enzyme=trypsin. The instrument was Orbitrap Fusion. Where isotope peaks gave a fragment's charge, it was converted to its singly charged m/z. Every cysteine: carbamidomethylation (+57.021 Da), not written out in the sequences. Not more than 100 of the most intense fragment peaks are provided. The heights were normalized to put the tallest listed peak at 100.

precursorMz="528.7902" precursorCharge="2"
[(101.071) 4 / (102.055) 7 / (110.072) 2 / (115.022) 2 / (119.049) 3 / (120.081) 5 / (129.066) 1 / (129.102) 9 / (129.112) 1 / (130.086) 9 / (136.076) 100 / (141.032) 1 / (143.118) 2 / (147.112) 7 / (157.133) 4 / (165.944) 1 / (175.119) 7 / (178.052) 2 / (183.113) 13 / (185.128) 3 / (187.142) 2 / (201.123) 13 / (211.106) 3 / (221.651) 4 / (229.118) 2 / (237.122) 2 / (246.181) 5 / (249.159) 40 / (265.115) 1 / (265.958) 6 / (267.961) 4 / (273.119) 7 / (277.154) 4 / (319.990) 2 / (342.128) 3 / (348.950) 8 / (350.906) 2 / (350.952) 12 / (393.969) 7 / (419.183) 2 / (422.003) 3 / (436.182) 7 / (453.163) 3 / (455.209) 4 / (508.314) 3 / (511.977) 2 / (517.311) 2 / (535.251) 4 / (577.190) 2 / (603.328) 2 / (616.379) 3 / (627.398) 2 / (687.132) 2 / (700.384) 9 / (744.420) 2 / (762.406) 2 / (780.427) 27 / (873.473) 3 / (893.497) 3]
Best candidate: YLGSQYVVK (95%)
Modifications: none
Formula: C50H77N11O14
Bonds covered: 5 of 8
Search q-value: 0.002
Precursor neutral mass: 1055.566 Da
Order taken from the database: G3-Q5, Y6-V7
Identified fragments: imm(Q) at 101.071, y1-H2O at 129.102, y1-NH3 at 130.086, imm(Y) at 136.076, y1 at 147.112, y2 at 246.181, a2 at 249.159, int. GSQ at 273.119, b2 at 277.154, int. GSQY at 436.182, y4 at 508.314, y7-H2O at 762.406, y7 at 780.427, y8 at 893.497